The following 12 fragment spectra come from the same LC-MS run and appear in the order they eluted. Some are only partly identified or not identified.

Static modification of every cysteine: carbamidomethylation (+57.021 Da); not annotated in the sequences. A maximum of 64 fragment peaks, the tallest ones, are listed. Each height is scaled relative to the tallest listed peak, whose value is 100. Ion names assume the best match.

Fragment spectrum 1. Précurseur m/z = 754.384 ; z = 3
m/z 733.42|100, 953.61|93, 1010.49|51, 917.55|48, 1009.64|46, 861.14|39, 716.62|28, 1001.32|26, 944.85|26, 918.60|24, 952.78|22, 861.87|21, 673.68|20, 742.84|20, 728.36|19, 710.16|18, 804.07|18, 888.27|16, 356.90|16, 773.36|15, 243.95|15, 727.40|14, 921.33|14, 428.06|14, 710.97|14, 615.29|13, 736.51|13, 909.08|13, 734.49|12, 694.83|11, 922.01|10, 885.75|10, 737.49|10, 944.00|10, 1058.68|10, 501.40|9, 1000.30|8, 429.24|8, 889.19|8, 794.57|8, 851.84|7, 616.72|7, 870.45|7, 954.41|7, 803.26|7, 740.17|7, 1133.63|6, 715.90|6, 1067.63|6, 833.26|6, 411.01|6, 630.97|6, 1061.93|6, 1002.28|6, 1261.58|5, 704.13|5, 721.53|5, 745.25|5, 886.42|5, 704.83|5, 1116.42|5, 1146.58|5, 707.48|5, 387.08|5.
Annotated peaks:
  888.27 y8
  1001.32 y9 +L
  501.40 y9^2+
  1116.42 y10 +D
  803.26 y14^2+
  861.14 y15^2+ +D
  917.55 y16^2+ +I
  952.78 y17^2+ +A
  1009.64 y18^2+ +L
  243.95 b2 +DQ
  356.90 b3 +L
  428.06 b4 +A
  630.97 b11^2+
  851.84 y15-H2O^2+
  944.00 y17-H2O^2+
  411.01 b4-NH3
  615.29 y5 or y11^2+
  773.36 y7 or b14^2+
  889.19 y8 iso1
  1002.28 y9 iso1
Candidates:
- DQLAIDKTM[+15.9949]IDLDGTPNKEK (prob. 99%)
Matched intensity: 32%
Cleavages seen: 8 of 19

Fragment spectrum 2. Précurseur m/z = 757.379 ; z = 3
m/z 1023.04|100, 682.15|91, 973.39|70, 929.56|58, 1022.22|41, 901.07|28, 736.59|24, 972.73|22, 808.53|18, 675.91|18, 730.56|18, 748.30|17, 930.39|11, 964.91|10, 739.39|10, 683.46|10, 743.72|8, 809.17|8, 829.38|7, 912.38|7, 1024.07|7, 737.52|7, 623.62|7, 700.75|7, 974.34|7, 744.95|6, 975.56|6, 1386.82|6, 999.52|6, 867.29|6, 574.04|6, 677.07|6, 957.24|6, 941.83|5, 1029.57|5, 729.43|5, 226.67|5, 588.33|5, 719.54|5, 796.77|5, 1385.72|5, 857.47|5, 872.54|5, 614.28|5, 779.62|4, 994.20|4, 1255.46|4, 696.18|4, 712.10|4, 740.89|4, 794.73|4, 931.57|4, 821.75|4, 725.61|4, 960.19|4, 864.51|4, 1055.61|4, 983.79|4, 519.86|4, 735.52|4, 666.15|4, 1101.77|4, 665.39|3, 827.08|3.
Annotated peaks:
  730.56 y12^2+
  808.53 y14^2+ +GV
  872.54 y15^2+ +Q
  901.07 y16^2+ +G
  929.56 y17^2+ +G
  973.39 y18^2+ +S
  1022.22 y19^2+ +V
  682.15 y19^3+
  1055.61 b11
  1386.82 b14 +PFS
Candidates:
- LIVSGGQGVDEPFSEAYAM[+15.9949]KR (prob. 99%)
Matched intensity: 43%
Cleavages seen: 9 of 20

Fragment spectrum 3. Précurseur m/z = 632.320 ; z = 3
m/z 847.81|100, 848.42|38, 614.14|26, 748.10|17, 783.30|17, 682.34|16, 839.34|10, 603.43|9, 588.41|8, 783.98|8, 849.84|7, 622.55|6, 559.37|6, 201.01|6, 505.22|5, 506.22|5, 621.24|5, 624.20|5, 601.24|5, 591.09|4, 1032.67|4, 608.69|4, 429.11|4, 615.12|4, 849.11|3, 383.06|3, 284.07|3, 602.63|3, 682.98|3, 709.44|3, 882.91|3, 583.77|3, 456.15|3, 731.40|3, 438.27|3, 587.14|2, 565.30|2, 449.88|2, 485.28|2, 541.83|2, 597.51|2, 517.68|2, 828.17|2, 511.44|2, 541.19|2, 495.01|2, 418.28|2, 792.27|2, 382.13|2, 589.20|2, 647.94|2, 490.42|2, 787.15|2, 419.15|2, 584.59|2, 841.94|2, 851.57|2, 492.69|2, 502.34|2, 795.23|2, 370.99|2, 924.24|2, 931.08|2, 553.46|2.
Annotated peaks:
  485.28 y4
  1032.67 y9
  682.34 y12^2+ +SED
  783.30 y14^2+ +AM
  847.81 y15^2+ +E
  603.43 y16^3+ +I
  201.01 b2 +SI
  709.44 y6-H2O
  601.24 b6-H2O
  748.10 b7 or y13^2+
  839.34 y15-NH3^2+ or y15-H2O^2+
Candidates:
- SIEAMSEDGTFELLPKK (prob. 90%)
Matched intensity: 46%
Cleavages seen: 6 of 16

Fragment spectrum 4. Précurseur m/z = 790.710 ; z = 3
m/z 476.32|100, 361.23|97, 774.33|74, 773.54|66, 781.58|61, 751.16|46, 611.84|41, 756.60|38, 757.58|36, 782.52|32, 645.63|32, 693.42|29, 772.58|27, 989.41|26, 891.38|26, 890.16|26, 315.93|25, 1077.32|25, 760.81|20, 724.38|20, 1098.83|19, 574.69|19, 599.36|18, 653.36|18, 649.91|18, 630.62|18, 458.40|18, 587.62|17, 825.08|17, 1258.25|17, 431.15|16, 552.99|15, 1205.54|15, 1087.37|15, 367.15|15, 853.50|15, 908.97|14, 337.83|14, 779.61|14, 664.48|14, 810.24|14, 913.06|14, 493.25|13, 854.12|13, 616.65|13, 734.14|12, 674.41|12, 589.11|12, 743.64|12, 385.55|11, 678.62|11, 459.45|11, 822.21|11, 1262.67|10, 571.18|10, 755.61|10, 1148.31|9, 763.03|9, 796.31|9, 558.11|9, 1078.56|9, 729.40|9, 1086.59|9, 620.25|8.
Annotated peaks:
  664.48 y5
  751.16 y6 +S
  822.21 y7 +A
  493.25 y8^2+ +Y
  1148.31 y9 +Y
  645.63 y11^2+ +AA
  796.31 y14^2+ +TAQ
  611.84 b12^2+
  693.42 b13^2+ +Y
  810.24 b15^2+ +YA
  854.12 b16^2+ +S
  1098.83 b20^2+
Candidates:
- DLSVDHLTAQAAYYASEM[+15.9949]NVR (prob. 99%)
Matched intensity: 17%
Cleavages seen: 8 of 20

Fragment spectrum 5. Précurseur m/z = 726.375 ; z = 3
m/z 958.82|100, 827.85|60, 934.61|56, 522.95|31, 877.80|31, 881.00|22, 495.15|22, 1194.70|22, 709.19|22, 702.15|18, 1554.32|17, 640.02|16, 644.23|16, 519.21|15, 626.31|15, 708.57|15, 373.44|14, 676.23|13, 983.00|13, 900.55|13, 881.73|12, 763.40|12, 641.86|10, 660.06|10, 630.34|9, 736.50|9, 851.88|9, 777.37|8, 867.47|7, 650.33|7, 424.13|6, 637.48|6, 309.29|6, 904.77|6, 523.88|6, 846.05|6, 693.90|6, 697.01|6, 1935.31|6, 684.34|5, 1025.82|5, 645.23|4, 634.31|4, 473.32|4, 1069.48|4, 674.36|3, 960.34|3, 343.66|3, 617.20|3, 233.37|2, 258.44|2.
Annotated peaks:
  827.85 y15^2+
  877.80 y16^2+ +V
  958.82 y17^2+ +Y
  424.13 b3 +LFY
  522.95 b4 +V
  1069.48 b10
  495.15 a4
  523.88 b4 iso1
Candidates:
- LFYVTSGDVSLIM[+15.9949]KETTEK (prob. 90%)
Matched intensity: 36%
Cleavages seen: 4 of 18

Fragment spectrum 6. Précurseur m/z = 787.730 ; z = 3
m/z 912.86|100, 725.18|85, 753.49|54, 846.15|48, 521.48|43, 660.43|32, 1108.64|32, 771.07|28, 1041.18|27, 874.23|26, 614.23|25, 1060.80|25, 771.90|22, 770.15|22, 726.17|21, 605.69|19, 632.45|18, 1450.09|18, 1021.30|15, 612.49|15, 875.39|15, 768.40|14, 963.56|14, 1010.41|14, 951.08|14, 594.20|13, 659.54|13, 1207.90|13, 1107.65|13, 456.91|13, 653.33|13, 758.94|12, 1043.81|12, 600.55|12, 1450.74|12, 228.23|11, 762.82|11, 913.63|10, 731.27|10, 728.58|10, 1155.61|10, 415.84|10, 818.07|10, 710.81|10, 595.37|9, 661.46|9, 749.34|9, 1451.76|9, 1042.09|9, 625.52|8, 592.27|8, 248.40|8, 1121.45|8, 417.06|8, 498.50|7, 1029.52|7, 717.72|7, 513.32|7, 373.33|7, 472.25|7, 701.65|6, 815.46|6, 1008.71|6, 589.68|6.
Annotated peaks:
  815.46 y7
  912.86 y8 +P
  456.91 y8^2+
  521.48 y9^2+ +E
  660.43 b10^2+
  725.18 b11^2+ +E
  1043.81 b17^2+
  874.23 y14-H2O^2+
Candidates:
- LVHCSNFYWIEPQVQLAEK (prob. 90%)
Matched intensity: 28%
Cleavages seen: 4 of 18

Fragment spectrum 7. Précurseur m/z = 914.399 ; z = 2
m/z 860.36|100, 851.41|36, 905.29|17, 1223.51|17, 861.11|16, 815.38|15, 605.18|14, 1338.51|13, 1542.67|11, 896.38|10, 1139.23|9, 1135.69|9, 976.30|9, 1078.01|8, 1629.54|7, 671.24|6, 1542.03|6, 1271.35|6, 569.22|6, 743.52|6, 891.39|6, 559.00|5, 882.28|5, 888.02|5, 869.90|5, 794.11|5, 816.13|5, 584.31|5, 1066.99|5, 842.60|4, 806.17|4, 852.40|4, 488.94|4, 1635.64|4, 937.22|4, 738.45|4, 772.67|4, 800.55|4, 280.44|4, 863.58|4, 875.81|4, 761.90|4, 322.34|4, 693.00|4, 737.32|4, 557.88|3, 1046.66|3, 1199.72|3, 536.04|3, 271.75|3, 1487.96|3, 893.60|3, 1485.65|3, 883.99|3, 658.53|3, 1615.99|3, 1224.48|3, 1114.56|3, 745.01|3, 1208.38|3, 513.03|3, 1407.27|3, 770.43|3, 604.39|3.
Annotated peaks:
  584.31 y4
  671.24 y5 +S
  976.30 y8 +GFT
  1223.51 y10 +CS
  1338.51 y11 +D
  1485.65 y12 +F
  1542.67 y13 +G
  1629.54 y14 +S
  815.38 y14^2+
  605.18 b6
  891.39 b9-H2O
  1139.23 b11-H2O
  1635.64 b15-H2O
  737.32 a7
  905.29 precursor-H2O^2+
  1224.48 y10 iso1
Candidates:
- TPSGFDCSGFTSYVFR (prob. 90%)
Matched intensity: 29%
Cleavages seen: 8 of 15

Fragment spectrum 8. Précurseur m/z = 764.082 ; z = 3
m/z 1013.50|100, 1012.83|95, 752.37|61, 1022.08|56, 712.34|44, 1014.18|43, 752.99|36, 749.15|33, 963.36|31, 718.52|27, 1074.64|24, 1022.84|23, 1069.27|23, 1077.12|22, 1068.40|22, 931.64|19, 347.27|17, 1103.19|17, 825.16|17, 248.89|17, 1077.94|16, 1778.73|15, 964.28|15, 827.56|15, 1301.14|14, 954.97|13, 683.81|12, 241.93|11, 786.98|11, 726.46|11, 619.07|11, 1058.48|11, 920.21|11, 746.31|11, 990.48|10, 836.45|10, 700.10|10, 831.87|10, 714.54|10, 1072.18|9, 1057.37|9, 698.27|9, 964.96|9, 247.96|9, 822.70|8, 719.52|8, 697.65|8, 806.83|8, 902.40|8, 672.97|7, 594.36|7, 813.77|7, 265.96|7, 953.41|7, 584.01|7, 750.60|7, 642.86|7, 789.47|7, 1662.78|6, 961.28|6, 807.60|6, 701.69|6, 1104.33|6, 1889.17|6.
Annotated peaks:
  718.52 y6
  1074.64 y9 +QDL
  594.36 y10^2+ +I
  806.83 y14^2+
  920.21 y16^2+ +PE
  963.36 y17^2+ +S
  1013.50 y18^2+ +V
  1077.12 y19^2+ +Q
  265.96 b2 +HQ
  749.15 b7
  990.48 b9 +IQ
  672.97 b12^2+ +IIQ
  786.98 b14^2+ +DL
  836.45 b15^2+ +V
  964.96 b17^2+ +KQ
  1022.08 b18^2+ +D
  1068.40 y19-H2O^2+
  347.27 b3-H2O
  827.56 b15-H2O^2+
  719.52 y6 iso1
Candidates:
- HQVSPEAIQIIQDLVKQDTK (prob. 99%)
Matched intensity: 39%
Cleavages seen: 14 of 19

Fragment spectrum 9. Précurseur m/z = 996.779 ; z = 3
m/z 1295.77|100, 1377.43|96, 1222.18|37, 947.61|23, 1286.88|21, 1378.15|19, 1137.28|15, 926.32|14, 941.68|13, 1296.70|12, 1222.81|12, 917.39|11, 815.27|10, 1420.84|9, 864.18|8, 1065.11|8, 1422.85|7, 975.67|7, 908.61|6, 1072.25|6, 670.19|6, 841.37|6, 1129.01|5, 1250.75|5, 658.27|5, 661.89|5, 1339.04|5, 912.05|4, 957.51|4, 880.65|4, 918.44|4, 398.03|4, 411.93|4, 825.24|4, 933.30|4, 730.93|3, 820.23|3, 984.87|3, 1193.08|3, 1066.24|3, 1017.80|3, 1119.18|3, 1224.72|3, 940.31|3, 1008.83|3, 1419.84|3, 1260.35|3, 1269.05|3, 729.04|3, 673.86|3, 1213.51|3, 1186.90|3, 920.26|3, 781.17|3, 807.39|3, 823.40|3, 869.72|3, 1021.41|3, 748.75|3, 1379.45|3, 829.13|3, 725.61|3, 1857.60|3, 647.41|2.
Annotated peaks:
  398.03 y3 +YSE
  1137.28 y8
  1379.45 y10 +EI
  1224.72 y19^2+
  670.19 b7
  869.72 b16^2+
  926.32 b17^2+ +I
  1065.11 b19^2+ +YD
  1222.18 b21^2+ +KW
  815.27 b21^3+
  1295.77 b22^2+ +F
  864.18 b22^3+
  1377.43 b23^2+ +Y
  1420.84 b24^2+ +S
  947.61 b24^3+
  841.37 y6-H2O
  1213.51 b21-H2O^2+
  1286.88 b22-H2O^2+
  941.68 b24-H2O^3+
  917.39 b17-H2O^2+ or a9
Candidates:
- VDAALAEM[+15.9949]KEDGTFDEIYDKWFYSE (prob. 99%)
Matched intensity: 67%
Cleavages seen: 10 of 24

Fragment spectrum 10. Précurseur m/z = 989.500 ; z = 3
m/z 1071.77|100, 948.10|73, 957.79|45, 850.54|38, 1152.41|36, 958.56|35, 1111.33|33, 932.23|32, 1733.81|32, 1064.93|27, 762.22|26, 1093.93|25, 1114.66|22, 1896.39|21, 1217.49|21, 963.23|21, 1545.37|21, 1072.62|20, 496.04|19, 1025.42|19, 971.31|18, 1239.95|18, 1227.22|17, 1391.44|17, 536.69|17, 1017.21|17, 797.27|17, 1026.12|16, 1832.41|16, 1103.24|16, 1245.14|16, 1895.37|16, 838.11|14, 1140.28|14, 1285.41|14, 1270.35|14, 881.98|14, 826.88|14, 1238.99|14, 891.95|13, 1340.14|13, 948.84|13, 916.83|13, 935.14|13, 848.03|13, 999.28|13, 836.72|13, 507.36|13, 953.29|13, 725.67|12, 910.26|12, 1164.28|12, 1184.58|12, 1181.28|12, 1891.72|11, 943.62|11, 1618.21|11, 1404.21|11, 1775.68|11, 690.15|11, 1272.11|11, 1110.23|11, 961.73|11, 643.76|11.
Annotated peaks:
  762.22 y6
  1071.77 y9 +PLV
  1184.58 y10 +I
  881.98 y15^2+
  1025.42 y18^2+ +SSL
  1111.33 y20^2+ +TA
  1285.41 y23^2+ +MDT
  891.95 b17^2+
  948.10 b18^2+ +I
  1152.41 b22^2+
  1340.14 b25^2+ +FNL
  1072.62 y9 iso1
Candidates:
- GLQVMDTTASSLSM[+15.9949]DNDIPLVVFNLNR (prob. 90%)
Matched intensity: 29%
Cleavages seen: 9 of 26

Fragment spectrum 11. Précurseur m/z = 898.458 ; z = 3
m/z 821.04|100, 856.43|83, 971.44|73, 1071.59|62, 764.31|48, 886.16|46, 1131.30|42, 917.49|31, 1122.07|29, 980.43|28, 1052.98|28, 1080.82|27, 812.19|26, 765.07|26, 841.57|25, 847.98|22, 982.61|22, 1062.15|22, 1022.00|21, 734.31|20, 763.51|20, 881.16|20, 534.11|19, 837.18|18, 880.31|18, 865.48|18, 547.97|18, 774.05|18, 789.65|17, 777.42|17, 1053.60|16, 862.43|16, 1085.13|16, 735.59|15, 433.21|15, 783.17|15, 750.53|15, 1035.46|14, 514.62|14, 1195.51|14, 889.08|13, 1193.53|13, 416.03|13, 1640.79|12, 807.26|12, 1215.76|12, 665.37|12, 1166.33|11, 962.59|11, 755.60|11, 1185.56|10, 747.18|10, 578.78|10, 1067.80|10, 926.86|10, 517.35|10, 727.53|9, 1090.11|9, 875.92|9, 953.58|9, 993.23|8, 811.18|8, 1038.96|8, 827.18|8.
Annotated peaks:
  433.21 y3 +EER
  534.11 y4 +T
  734.31 y6 +TV
  881.16 y7 +F
  982.61 y8 +T
  1166.33 y10 +IA
  1085.13 y19^2+
  764.31 b14^2+
  856.43 b16^2+ +IA
  980.43 b18^2+ +TF
  1080.82 b20^2+ +TV
  1131.30 b21^2+ +T
  1195.51 b22^2+ +E
  416.03 y3-NH3
  1022.00 b19-H2O^2+
  1071.59 b20-H2O^2+
  1122.07 b21-H2O^2+
  821.04 y14^2+ or b15^2+
  971.44 y17^2+ or b18-H2O^2+
  1035.46 b10-H2O or y9-H2O
  1053.60 b10 or y9
  1640.79 y14 or b15
Candidates:
- TRGPLLDNGEVDM[+15.9949]IIATFTVTEER (prob. 90%)
Matched intensity: 52%
Cleavages seen: 8 of 23

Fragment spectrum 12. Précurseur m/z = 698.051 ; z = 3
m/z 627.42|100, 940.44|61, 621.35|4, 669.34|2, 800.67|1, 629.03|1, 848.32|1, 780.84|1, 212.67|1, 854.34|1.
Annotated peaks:
  940.44 y16^2+
  627.42 y16^3+
  621.35 y16-H2O^3+
Candidates:
- LVPTYTIEEFVASLEKPR (prob. 60%)

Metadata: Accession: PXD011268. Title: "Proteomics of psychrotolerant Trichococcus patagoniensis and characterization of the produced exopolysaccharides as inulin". Source organism: Trichococcus patagoniensis. Sample conditions: strain: DSM 18806T; material: cells; treatment: growth at 30 °C; extract: French press lysate, in-gel tryptic digest; fraction: gel slice c. Protease for the digest: trypsin. Data were collected with CID fragmentation on LTQ Orbitrap. Fragments were measured at unit resolution, so match them within 0.5 m/z.